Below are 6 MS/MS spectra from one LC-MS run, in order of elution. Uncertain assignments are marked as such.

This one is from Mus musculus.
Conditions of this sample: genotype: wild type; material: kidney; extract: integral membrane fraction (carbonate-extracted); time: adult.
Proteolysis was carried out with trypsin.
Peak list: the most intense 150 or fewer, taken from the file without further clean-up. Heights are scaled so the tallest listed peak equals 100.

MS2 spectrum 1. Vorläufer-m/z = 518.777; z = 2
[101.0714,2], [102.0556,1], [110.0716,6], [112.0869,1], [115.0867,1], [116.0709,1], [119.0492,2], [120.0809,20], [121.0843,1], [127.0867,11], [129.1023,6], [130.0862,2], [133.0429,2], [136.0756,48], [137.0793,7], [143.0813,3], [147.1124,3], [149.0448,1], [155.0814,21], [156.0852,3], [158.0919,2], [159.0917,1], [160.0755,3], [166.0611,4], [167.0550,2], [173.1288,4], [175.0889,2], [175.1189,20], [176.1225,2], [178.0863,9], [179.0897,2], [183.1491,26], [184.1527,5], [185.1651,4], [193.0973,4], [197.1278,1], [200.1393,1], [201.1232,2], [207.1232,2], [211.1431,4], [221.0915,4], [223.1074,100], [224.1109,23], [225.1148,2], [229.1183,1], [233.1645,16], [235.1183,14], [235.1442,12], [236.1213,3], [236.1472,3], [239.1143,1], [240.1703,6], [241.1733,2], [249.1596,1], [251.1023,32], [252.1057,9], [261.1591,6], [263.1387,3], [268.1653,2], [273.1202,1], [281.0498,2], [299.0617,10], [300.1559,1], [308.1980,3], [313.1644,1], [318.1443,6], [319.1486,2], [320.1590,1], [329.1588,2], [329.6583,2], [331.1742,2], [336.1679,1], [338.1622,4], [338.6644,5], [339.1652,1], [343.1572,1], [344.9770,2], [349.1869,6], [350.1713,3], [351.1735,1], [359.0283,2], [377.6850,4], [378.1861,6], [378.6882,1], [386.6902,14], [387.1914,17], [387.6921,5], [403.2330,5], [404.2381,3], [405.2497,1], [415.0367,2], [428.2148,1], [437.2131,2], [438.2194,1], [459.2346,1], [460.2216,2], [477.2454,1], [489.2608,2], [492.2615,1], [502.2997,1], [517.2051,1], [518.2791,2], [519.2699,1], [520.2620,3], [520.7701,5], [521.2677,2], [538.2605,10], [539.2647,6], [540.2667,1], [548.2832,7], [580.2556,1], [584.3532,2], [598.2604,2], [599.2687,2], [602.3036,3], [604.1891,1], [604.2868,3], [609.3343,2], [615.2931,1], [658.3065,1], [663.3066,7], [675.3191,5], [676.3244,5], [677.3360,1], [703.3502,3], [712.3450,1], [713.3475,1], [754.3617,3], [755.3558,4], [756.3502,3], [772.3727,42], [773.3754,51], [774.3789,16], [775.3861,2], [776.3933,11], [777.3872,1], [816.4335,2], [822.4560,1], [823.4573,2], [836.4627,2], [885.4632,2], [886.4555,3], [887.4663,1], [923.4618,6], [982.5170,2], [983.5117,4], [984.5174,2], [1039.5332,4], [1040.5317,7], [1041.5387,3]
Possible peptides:
* IFIDAQW[Oxidation]K (uncertain)
Peak labels:
101.0714 → Q immonium
120.0809 → F immonium
121.0843 → F immonium M+1
129.1023 → y1-18
130.0862 → y1-17
147.1124 → y1
159.0917 → W immonium
233.1645 → a2
261.1591 → b2
331.1742 → y2-18
349.1869 → y2
459.2346 → y3-18
460.2216 → y3-17
477.2454 → y3
548.2832 → y4
663.3066 → y5
776.3933 → y6
923.4618 → y7

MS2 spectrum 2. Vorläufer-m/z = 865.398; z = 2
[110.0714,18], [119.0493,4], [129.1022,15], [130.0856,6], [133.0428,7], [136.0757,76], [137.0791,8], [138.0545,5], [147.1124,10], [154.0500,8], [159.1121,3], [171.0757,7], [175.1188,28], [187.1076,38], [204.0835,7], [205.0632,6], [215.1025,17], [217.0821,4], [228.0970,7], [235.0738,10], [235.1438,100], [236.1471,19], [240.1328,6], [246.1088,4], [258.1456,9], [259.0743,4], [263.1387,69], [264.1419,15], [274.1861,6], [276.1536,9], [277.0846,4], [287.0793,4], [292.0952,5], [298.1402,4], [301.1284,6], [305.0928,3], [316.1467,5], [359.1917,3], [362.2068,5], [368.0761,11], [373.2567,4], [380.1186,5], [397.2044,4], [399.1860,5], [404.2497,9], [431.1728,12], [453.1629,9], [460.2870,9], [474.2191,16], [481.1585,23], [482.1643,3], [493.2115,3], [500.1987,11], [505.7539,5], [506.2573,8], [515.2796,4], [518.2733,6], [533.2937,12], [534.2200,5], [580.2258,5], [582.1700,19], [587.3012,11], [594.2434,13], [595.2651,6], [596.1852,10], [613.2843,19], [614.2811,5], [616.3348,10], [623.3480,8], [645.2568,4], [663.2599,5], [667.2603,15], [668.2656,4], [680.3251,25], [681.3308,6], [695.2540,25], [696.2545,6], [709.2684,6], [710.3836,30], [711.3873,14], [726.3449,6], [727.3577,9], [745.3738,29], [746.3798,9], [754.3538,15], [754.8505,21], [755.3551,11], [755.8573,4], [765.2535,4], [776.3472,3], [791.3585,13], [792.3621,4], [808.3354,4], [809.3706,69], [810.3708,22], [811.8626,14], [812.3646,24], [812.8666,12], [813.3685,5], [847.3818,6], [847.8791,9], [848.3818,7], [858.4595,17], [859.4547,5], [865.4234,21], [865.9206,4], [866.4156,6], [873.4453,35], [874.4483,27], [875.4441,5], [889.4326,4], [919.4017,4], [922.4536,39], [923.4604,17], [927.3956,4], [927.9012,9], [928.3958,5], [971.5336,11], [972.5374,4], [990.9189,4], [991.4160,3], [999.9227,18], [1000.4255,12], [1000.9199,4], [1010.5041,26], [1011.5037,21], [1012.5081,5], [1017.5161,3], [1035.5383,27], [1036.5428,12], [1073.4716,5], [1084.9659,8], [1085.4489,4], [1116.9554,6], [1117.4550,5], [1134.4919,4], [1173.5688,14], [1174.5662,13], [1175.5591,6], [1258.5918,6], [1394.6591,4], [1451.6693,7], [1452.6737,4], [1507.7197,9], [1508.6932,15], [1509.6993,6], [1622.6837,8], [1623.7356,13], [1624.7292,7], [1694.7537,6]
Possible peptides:
* DVTDC[Trioxidation]LLIEM[Oxidation]EKEK (probable)
Monoisotopic mass: 1728.7798 Da
Backbone bonds with an ion: 12 of 13
From protein: Cytochrome P450 2E1 (Cyp2e1, Q05421)
Residues: 264-277
Protein's organism: Mus musculus
Residues the ladder does not order: D1-V2
Peak labels:
129.1022 → y1-18
130.0856 → y1-17
147.1124 → y1
187.1076 → a2
215.1025 → b2
258.1456 → y2-18
276.1536 → y2
298.1402 → b3-18
316.1467 → b3
368.0761 → internal TDC[Trioxidation]
404.2497 → y3
431.1728 → b4
481.1585 → internal TDC[Trioxidation]L
482.1643 → internal TDC[Trioxidation]L M+1
515.2796 → y4-18
518.2733 → y8^2
533.2937 → y4
534.2200 → internal EM[Oxidation]EK
582.1700 → b5
667.2603 → a6
668.2656 → a6 M+1
680.3251 → y5
681.3308 → y5 M+1
695.2540 → b6
696.2545 → b6 M+1
745.3738 → y6-64
746.3798 → y6-64 M+1
791.3585 → y6-18
792.3621 → y6-18 M+1
808.3354 → b7
809.3706 → y6
810.3708 → y6 M+1
858.4595 → y7-64
922.4536 → y7
923.4604 → y7 M+1
971.5336 → y8-64
972.5374 → y8-64 M+1
1035.5383 → y8
1036.5428 → y8 M+1

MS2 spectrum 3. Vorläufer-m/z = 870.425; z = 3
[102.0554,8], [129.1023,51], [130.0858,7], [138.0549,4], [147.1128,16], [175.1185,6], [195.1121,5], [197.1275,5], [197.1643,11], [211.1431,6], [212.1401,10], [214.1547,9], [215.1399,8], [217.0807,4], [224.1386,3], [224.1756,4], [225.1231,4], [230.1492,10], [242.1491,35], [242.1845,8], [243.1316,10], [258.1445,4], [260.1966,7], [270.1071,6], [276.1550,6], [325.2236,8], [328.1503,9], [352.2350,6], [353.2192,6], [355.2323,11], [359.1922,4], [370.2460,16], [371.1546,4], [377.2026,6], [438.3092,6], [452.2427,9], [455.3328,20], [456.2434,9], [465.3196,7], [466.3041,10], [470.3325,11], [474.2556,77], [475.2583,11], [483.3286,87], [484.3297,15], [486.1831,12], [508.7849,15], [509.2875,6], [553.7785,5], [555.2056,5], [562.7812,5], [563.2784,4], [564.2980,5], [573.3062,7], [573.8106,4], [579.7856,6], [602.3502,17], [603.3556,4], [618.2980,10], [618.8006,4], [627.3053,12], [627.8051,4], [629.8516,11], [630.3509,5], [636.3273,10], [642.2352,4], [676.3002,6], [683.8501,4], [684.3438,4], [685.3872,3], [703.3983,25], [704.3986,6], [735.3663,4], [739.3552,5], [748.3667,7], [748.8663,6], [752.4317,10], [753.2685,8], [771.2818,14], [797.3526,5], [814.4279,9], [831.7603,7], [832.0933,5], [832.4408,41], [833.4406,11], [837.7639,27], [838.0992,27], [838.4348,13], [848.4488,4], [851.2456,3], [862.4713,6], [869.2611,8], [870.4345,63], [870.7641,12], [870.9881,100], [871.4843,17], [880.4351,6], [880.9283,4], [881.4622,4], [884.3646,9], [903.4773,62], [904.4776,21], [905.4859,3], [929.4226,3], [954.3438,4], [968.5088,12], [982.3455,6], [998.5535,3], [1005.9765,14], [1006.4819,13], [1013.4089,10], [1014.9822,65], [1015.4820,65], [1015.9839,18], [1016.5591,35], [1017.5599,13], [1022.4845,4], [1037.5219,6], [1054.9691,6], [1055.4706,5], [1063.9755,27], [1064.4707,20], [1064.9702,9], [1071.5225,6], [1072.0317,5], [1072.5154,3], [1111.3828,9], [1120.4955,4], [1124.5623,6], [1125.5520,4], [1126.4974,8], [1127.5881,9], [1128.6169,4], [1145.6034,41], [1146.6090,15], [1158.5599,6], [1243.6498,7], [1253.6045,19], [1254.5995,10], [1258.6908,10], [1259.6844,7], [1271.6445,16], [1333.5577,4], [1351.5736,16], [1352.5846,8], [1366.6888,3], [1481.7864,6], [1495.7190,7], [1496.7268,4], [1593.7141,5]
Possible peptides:
* KLQIPGDTDS[Phospho]SEIELAETKPTEK (favoured)
* KLQIPGDTDSS[Phospho]EIELAETKPTEK (outside chance)
The site of the modification is ambiguous.
From protein: Solute carrier organic anion transporter family member 1A6 (Slco1a6, Q99J94)
Residues: 625-647
Protein's organism: Mus musculus
Peak labels, assuming the first:
102.0554 → E immonium
129.1023 → y1-18
130.0858 → y1-17
147.1128 → y1
211.1431 → internal IP
212.1401 → internal TK-18
214.1547 → internal LQ-28
215.1399 → internal EI-28
217.0807 → internal DT
224.1756 → b2-18
225.1231 → internal EI-18
230.1492 → internal TK
242.1491 → internal LQ
242.1845 → b2
243.1316 → internal EI
258.1445 → y2-18
270.1071 → internal PGD
276.1550 → y2
328.1503 → internal PTE
352.2350 → b3-18
353.2192 → b3-17
355.2323 → internal LQI
359.1922 → y3-18
370.2460 → b3
371.1546 → internal PGDT
377.2026 → y3
452.2427 → y8^2
455.3328 → a4
456.2434 → y4-18
465.3196 → b4-18
466.3041 → b4-17
474.2556 → y4
475.2583 → y4 M+1
483.3286 → b4
484.3297 → b4 M+1
486.1831 → internal PGDTD
508.7849 → y9^2
509.2875 → y9^2 M+1
562.7812 → b11-98^2
563.2784 → b11-98^2 M+1
564.2980 → y10-18^2
573.3062 → y10^2
573.8106 → y10^2 M+1
602.3502 → y5
603.3556 → y5 M+1
627.3053 → b12-98^2
627.8051 → b12-98^2 M+1
629.8516 → y11^2
630.3509 → y11^2 M+1
683.8501 → b13-98^2
685.3872 → y6-18
703.3983 → y6
704.3986 → y6 M+1
748.3667 → b14-98^2
748.8663 → b14-98^2 M+1
752.4317 → b7
797.3526 → b14^2
814.4279 → y7-18
832.4408 → y7
833.4406 → y7 M+1
837.7639 → prec-98^3
838.0992 → prec-98^3 M+1
838.4348 → prec-98^3 M+2
880.4351 → y16-98^2
903.4773 → y8
904.4776 → y8 M+1
905.4859 → y8 M+2
929.4226 → y16^2
968.5088 → b9
998.5535 → y9-18
1014.9822 → y19-98^2
1015.4820 → y19-98^2 M+1
1015.9839 → y19-98^2 M+2
1016.5591 → y9
1017.5599 → y9 M+1
1037.5219 → b10-98
1054.9691 → y19-18^2
1055.4706 → y19-18^2 M+1
1063.9755 → y19^2
1064.4707 → y19^2 M+1
1064.9702 → y19^2 M+2
1071.5225 → y20-98^2
1072.0317 → y20-98^2 M+1
1124.5623 → b11-98
1127.5881 → y10-18
1145.6034 → y10
1146.6090 → y10 M+1
1158.5599 → b21-18^2
1253.6045 → b12-98
1254.5995 → b12-98 M+1
1258.6908 → y11
1259.6844 → y11 M+1
1333.5577 → b12-18
1351.5736 → b12
1352.5846 → b12 M+1
1366.6888 → b13-98
1495.7190 → b14-98
1496.7268 → b14-98 M+1
1593.7141 → b14

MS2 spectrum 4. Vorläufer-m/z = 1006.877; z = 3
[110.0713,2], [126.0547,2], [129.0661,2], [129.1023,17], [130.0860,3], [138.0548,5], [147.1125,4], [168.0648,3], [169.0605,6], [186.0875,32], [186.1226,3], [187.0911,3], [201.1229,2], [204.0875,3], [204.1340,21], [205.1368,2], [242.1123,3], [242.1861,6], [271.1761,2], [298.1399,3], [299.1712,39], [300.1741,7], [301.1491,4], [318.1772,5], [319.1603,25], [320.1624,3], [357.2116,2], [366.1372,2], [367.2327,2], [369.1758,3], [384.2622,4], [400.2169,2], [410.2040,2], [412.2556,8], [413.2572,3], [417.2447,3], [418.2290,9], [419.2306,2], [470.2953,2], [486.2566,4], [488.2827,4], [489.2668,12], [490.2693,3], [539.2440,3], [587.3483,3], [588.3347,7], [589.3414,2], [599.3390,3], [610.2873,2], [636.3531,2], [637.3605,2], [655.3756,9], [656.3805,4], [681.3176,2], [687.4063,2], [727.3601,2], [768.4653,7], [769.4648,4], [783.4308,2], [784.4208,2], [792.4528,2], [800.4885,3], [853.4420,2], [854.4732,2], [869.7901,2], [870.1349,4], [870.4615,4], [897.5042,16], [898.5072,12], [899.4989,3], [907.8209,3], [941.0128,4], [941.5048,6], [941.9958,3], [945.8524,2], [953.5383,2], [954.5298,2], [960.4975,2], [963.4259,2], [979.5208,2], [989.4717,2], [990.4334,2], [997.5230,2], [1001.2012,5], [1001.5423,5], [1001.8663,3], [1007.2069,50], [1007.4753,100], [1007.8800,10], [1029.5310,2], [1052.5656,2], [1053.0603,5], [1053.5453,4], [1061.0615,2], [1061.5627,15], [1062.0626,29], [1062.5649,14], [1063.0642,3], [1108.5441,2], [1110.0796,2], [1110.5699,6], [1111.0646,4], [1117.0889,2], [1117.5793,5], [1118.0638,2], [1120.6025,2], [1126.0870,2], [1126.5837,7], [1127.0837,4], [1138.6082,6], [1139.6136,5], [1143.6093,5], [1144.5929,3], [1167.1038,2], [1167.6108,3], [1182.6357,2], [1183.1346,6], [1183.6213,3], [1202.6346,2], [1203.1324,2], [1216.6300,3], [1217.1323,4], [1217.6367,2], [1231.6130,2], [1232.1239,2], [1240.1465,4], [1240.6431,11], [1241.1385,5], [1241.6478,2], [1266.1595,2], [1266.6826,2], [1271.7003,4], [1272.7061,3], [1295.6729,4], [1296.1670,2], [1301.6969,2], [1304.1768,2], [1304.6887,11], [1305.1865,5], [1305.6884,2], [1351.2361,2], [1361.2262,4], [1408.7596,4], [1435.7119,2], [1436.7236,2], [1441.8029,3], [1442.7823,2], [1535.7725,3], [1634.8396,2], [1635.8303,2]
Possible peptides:
* GQIIKDIEPGSPAEAAGLKNNDLVVAVN[Deamidated]GK (secure)
Monoisotopic mass: 3017.6033 Da
Backbone bonds with an ion: 22 of 29
From protein: Na(+)/H(+) exchange regulatory cofactor NHE-RF3 (Pdzk1, Q9JIL4)
Residues: 265-294
Protein's organism: Mus musculus
Residues the ladder does not order: G1-Q2, P9-S11, P12-E14
Peak labels:
129.0661 → internal AG
129.1023 → y1-18
130.0860 → y1-17
147.1125 → y1
169.0605 → b2-17
186.0875 → b2
186.1226 → y2-18
187.0911 → b2 M+1
204.1340 → y2
205.1368 → y2 M+1
242.1123 → internal PGS
242.1861 → internal IK
271.1761 → a3
298.1399 → internal PAE
299.1712 → b3
300.1741 → b3 M+1
301.1491 → y3-18
319.1603 → y3
320.1624 → y3 M+1
357.2116 → internal IKD
369.1758 → internal PAEA
384.2622 → a4
400.2169 → y4-18
410.2040 → internal PGSPA
412.2556 → b4
413.2572 → b4 M+1
418.2290 → y4
419.2306 → y4 M+1
470.2953 → internal IIKD
486.2566 → internal KDIE
489.2668 → y5
490.2693 → y5 M+1
539.2440 → internal PGSPAE
588.3347 → y6
589.3414 → y6 M+1
636.3531 → y12^2
655.3756 → b6
656.3805 → b6 M+1
687.4063 → y7
768.4653 → b7
769.4648 → b7 M+1
783.4308 → y16-18^2
792.4528 → y16^2
800.4885 → y8
897.5042 → b8
898.5072 → b8 M+1
941.0128 → y19^2
1001.2012 → prec-17^3
1001.5423 → prec-17^3 M+1
1052.5656 → b21^2
1053.0603 → y22-17^2
1061.5627 → y22^2
1062.0626 → y22^2 M+1
1062.5649 → y22^2 M+2
1063.0642 → y22^2 M+3
1110.0796 → b22^2
1117.0889 → y23-18^2
1117.5793 → y23-17^2
1120.6025 → b11-18
1126.0870 → y23^2
1126.5837 → y11-17
1138.6082 → b11
1139.6136 → b11 M+1
1143.6093 → y11
1182.6357 → y24^2
1231.6130 → y25-17^2
1232.1239 → y25-17^2 M+1
1240.1465 → y25^2
1271.7003 → y12
1272.7061 → y12 M+1
1295.6729 → y26-17^2
1296.1670 → y26-17^2 M+1
1304.1768 → y26^2
1408.7596 → y28-17^2
1441.8029 → y14
1634.8396 → b17
1635.8303 → b17 M+1

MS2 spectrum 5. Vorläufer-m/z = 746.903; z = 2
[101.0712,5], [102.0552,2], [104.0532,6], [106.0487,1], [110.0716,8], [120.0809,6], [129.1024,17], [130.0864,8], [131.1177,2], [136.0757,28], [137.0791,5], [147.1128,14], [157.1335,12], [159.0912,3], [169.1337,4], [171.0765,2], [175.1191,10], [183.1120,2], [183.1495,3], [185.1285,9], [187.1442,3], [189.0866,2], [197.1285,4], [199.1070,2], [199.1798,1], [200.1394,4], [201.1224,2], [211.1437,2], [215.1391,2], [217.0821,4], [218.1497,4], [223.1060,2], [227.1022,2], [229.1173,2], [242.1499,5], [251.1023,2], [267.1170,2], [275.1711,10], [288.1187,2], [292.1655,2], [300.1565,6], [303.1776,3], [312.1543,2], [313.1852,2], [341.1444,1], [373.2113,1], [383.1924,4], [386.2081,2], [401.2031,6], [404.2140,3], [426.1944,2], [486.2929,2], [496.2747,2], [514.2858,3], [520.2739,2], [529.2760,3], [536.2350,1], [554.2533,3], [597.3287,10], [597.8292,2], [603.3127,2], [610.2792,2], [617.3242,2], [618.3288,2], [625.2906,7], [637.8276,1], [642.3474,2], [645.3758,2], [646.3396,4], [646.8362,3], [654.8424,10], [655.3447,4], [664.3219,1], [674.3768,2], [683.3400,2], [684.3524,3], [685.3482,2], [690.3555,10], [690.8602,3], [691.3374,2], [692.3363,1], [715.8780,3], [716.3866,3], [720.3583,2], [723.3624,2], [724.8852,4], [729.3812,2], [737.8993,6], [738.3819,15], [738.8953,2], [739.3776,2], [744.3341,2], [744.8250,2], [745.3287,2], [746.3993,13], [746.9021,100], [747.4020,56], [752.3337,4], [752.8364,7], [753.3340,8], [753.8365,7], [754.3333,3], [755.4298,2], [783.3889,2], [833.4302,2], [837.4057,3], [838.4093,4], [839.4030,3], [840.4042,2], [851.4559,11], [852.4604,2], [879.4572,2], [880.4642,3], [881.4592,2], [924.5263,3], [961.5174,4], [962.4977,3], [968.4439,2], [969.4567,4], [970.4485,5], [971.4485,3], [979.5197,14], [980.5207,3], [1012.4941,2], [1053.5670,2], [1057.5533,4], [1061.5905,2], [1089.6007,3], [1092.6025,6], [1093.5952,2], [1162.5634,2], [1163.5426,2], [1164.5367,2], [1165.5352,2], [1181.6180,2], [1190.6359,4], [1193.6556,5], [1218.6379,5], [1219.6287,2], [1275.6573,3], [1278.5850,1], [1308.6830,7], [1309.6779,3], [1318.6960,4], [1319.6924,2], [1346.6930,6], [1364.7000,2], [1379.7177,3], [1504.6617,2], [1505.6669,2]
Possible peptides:
* LADTLQILAQEGAK and a sodium ion in place of a proton (+21.982 Da), position not fixed by the fragments (probable)
From protein: Glutathione hydrolase 1 proenzyme (Ggt1, Q60928)
Residues: 212-225
Protein's organism: Mus musculus
Peak labels:
101.0712 → Q immonium
129.1024 → y1-18
130.0864 → y1-17
147.1128 → y1
157.1335 → a2
185.1285 → b2
187.1442 → internal TL-28
189.0866 → internal DT-28
197.1285 → internal TL-18
200.1394 → y2-18
201.1224 → y2-17
215.1391 → internal TL
217.0821 → internal DT
218.1497 → y2
242.1499 → internal LQ
275.1711 → y3
288.1187 → internal ADT
300.1565 → b3
313.1852 → internal LAQ
373.2113 → a4
383.1924 → b4-18
401.2031 → b4
426.1944 → y4
486.2929 → a5
496.2747 → b5-18
514.2858 → b5
554.2533 → y5
597.3287 → y11^2
597.8292 → y11^2 M+1
625.2906 → y6
642.3474 → b6
654.8424 → y12^2
655.3447 → y12^2 M+1
690.3555 → y13^2
690.8602 → y13^2 M+1
720.3583 → y7-18
737.8993 → prec-18^2
738.3819 → y7
746.9021 → prec^2
747.4020 → prec^2 M+1
755.4298 → b7
851.4559 → y8
852.4604 → y8 M+1
961.5174 → y9-18
962.4977 → y9-17
979.5197 → y9
980.5207 → y9 M+1
1092.6025 → y10
1190.6359 → a11
1193.6556 → y11
1218.6379 → b11
1275.6573 → b12
1308.6830 → y12
1309.6779 → y12 M+1
1318.6960 → a13
1319.6924 → a13 M+1
1346.6930 → b13
1379.7177 → y13

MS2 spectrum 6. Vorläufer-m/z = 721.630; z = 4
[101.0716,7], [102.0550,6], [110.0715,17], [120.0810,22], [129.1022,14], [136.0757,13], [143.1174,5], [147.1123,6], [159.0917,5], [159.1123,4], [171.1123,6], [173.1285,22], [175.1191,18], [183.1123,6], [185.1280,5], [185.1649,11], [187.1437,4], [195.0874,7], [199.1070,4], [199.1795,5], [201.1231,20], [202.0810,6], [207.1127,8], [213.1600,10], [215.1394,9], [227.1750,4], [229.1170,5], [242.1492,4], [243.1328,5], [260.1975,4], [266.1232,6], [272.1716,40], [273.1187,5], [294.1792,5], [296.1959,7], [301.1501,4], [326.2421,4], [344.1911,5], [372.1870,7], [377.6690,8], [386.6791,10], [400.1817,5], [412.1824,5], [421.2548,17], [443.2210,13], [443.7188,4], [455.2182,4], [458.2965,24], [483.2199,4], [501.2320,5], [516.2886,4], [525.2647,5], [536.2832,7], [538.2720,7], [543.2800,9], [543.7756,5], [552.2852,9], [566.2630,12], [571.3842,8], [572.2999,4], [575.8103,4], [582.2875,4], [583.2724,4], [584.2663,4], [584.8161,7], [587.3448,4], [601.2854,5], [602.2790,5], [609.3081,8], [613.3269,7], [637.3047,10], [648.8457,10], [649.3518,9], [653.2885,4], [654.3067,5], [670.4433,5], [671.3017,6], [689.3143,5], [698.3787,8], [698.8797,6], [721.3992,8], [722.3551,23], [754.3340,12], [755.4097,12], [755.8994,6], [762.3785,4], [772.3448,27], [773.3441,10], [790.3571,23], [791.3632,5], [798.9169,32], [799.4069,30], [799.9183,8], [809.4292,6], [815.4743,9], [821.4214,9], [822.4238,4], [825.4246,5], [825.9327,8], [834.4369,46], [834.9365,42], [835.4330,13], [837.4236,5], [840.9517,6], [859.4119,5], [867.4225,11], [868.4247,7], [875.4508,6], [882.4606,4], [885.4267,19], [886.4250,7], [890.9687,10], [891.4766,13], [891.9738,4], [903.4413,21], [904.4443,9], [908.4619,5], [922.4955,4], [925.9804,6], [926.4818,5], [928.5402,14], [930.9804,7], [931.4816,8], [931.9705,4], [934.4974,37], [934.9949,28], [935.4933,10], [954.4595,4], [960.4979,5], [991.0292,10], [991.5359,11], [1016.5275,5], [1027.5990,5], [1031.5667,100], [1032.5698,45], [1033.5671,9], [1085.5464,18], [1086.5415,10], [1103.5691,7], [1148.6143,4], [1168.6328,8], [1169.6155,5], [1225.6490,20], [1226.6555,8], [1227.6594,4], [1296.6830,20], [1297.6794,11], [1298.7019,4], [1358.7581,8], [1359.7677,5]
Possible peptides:
* KQDT[Formyl]TSTIISIASNVAGHPLVWDFVR (outside chance)
* [Formyl]-KQDTTSTIISIASNVAGHPLVWDFVR (outside chance)
The site of the modification is ambiguous.
Peak labels, assuming the first:
101.0716 → Q immonium
110.0715 → H immonium
120.0810 → b2-18^2
143.1174 → internal VA-28
159.0917 → W immonium
171.1123 → internal VA
173.1285 → internal IS-28
175.1191 → y1
183.1123 → internal IS-18
185.1280 → internal IA
185.1649 → internal LV-28
187.1437 → internal TI-28
195.0874 → internal GH
199.1795 → internal II-28
201.1231 → internal IS
202.0810 → internal SN
213.1600 → internal LV
215.1394 → internal TI
227.1750 → internal II
266.1232 → internal AGH
273.1187 → internal ASN
301.1501 → internal SNV
344.1911 → a3
372.1870 → b3
386.6791 → b7-18^2
421.2548 → y3
443.2210 → b8-18^2
443.7188 → b8-18^2 M+1
483.2199 → b4-18
501.2320 → b4
516.2886 → y8^2
536.2832 → y4
543.2800 → b10-18^2
552.2852 → b10^2
575.8103 → y9-18^2
584.2663 → b5-18
584.8161 → y9^2
602.2790 → b5
613.3269 → y10^2
648.8457 → y11^2
649.3518 → y11^2 M+1
671.3017 → b6-18
689.3143 → b6
698.3787 → y12^2
698.8797 → y12^2 M+1
755.4097 → y13^2
772.3448 → b7-18
773.3441 → b7-18 M+1
790.3571 → b7
791.3632 → b7 M+1
798.9169 → y14^2
821.4214 → y6
822.4238 → y6 M+1
825.4246 → y15-18^2
825.9327 → y15-18^2 M+1
834.4369 → y15^2
834.9365 → y15^2 M+1
835.4330 → y15^2 M+2
875.4508 → a8
882.4606 → y16-17^2
885.4267 → b8-18
886.4250 → b8-18 M+1
890.9687 → y16^2
891.4766 → y16^2 M+1
891.9738 → y16^2 M+2
903.4413 → b8
904.4443 → b8 M+1
925.9804 → y17-17^2
926.4818 → y17-17^2 M+1
991.0292 → y18^2
991.5359 → y18^2 M+1
1016.5275 → b9
1031.5667 → y8
1032.5698 → y8 M+1
1033.5671 → y8 M+2
1085.5464 → b10-18
1086.5415 → b10-18 M+1
1103.5691 → b10
1168.6328 → y9
1225.6490 → y10
1226.6555 → y10 M+1
1227.6594 → y10 M+2
1296.6830 → y11
1297.6794 → y11 M+1